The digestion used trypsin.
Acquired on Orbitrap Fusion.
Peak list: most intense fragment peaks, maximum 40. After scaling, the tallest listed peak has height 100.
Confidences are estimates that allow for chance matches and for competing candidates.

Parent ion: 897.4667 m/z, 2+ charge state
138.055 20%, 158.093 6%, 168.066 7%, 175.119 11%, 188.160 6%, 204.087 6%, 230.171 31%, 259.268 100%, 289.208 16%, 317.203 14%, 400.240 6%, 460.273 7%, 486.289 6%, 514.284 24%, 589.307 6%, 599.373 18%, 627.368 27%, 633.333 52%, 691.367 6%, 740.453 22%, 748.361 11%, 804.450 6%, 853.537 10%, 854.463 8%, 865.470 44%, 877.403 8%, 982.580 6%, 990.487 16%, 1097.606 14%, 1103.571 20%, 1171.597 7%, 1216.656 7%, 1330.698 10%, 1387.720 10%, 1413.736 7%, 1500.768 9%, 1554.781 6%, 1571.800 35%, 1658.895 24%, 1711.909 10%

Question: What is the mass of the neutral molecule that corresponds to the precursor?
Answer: Computed: 1792.919 Da. Method: (m/z − 1.00728) × 2.

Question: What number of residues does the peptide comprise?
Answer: It has 14 residues.

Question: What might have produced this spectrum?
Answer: [+229.1629]-SM[+15.9949]NIILEDTAQGTR
Match confidence: confident, 99%

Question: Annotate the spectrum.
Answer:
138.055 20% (?), 158.093 6% (y1-NH3+), 168.066 7% (?), 175.119 11% (y1+), 188.160 6% (?), 204.087 6% (?), 230.171 31% (cleaved tag), 259.268 100% (?), 289.208 16% (a1+), 317.203 14% (b1+), 400.240 6% (b2-CH4SO+), 460.273 7% (?), 486.289 6% (?), 514.284 24% (b3-CH4SO+), 589.307 6% (?), 599.373 18% (?), 627.368 27% (b4-CH4SO+), 633.333 52% (y6+), 691.367 6% (b4+), 740.453 22% (b5-CH4SO+), 748.361 11% (y7+), 804.450 6% (b5+), 853.537 10% (b6-CH4SO+), 854.463 8% (?), 865.470 44% (parent-CH4SO++), 877.403 8% (y8+), 982.580 6% (b7-CH4SO+), 990.487 16% (y9+), 1097.606 14% (b8-CH4SO+), 1103.571 20% (y10+), 1171.597 7% (?), 1216.656 7% (y11+), 1330.698 10% (y12+), 1387.720 10% (?), 1413.736 7% (y13-CH4SO+), 1500.768 9% (b12-H2O+), 1554.781 6% (?), 1571.800 35% (?), 1658.895 24% (?), 1711.909 10% (?)

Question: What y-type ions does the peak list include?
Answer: y1, y6, y7, y8, y9, y10, y11 and y12.

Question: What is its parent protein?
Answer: Cysteine--tRNA ligase (cysS, Q06752), residues 448 to 461.